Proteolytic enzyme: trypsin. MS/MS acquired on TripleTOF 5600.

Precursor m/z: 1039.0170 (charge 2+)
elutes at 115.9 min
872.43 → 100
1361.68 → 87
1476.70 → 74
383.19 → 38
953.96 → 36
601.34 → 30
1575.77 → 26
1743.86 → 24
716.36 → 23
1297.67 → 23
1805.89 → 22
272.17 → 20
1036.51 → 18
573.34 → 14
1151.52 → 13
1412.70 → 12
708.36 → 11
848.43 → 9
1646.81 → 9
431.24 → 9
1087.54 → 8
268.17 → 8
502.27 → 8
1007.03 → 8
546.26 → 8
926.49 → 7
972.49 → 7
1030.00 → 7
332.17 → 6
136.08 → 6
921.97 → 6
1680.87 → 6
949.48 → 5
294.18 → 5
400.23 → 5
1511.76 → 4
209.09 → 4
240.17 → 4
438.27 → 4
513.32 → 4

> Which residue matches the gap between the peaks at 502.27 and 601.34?
The distance between the peaks is 99.07, which fits the residue mass of valine (V), 99.07.

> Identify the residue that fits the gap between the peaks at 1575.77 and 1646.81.
The peaks are 71.04 apart, matching alanine (A) with residue mass 71.04.

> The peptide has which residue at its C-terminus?
R, that is, arginine.

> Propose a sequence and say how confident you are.
GIYPAVDPLDSTSTM(ox)LQPR 99%

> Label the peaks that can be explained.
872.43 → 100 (y16^2)
1361.68 → 87 (y12)
1476.70 → 74 (y13)
383.19 → 38 (int PAVD)
953.96 → 36 (y17^2)
601.34 → 30 (b6)
1575.77 → 26 (y14)
1743.86 → 24 (y16)
716.36 → 23 (b7)
1297.67 → 23 (y12-CH4SO)
1805.89 → 22 (b17)
272.17 → 20 (y2)
1036.51 → 18 (y9)
573.34 → 14 (a6)
1151.52 → 13 (y10)
1412.70 → 12 (y13-CH4SO)
708.36 → 11 (?)
848.43 → 9 (y7)
1646.81 → 9 (y15)
431.24 → 9 (b4)
1087.54 → 8 (y10-CH4SO)
268.17 → 8 (int PAV)
502.27 → 8 (b5)
1007.03 → 8 (?)
546.26 → 8 (?)
926.49 → 7 (b9)
972.49 → 7 (?)
1030.00 → 7 (precursor-H2O^2)
332.17 → 6 (?)
136.08 → 6 (imm. Y)
921.97 → 6 (y17-CH4SO^2)
1680.87 → 6 (?)
949.48 → 5 (y8)
294.18 → 5 (?)
400.23 → 5 (y3)
1511.76 → 4 (?)
209.09 → 4 (?)
240.17 → 4 (?)
438.27 → 4 (?)
513.32 → 4 (y4)

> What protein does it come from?
ATP synthase subunit beta, chloroplastic (atpB, P19366), residues 360 to 378.

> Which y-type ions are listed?
y2, y3, y4, y7, y8, y9, y10, y12, y13, y14, y15, y16 and y17.

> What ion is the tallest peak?
The ion at m/z 872.43 is y16^2, corresponding to the last 16 residues (PAVDPLDSTSTMLQPR), charge 2+.